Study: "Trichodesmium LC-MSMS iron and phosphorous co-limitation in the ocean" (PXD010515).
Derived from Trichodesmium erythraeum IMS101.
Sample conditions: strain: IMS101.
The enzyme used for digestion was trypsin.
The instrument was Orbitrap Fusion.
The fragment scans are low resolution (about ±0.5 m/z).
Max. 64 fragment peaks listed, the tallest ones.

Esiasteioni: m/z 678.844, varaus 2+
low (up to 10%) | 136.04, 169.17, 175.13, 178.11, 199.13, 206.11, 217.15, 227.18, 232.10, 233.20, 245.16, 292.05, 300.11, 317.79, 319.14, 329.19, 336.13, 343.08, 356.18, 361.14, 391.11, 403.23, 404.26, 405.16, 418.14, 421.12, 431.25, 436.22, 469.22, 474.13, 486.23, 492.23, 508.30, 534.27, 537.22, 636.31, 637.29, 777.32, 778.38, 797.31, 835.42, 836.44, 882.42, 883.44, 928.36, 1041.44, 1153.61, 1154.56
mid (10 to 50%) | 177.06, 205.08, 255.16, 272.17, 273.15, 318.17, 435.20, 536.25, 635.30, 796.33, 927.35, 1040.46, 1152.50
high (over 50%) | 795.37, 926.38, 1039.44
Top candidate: GFLLMC(cam)VTYPR [very strong]
PTMs: carbamidomethylation on C6 | Formula: C62H97N15O15S2 | Protein: FdxH (fdxH, Q9KJL1) | Protein positions: 79-89 | Organism: Trichodesmium erythraeum | Residues the ladder does not order: G1-F2
Fragment ions:
| m/z | ion |
|---|---|
| 175.13 | y1+ +R |
| 272.17 | y2+ +P |
| 435.20 | y3+ +Y |
| 536.25 | y4+ +T |
| 635.30 | y5+ +V |
| 795.37 | y6+ +C(cam) |
| 926.38 | y7+ +M |
| 1039.44 | y8+ +L |
| 1152.50 | y9+ +L |
| 205.08 | b2+ +GF |
| 318.17 | b3+ +L |
| 431.25 | b4+ +L |
| 255.16 | y2-NH3+ |
| 418.14 | y3-NH3+ |
| 777.32 | y6-H2O+ |
| 778.38 | y6-NH3+ |
| 300.11 | b3-H2O+ |
| 177.06 | a2+ |
| 403.23 | a4+ |
| 534.27 | a5+ |
| 136.04 | imm. Y |
| 436.22 | y3+ isotope |
| 537.22 | y4+ isotope |
| 636.31 | y5+ isotope |
| 796.33 | y6+ isotope |
| 927.35 | y7+ isotope |
| 1040.46 | y8+ isotope |
| 1153.61 | y9+ isotope |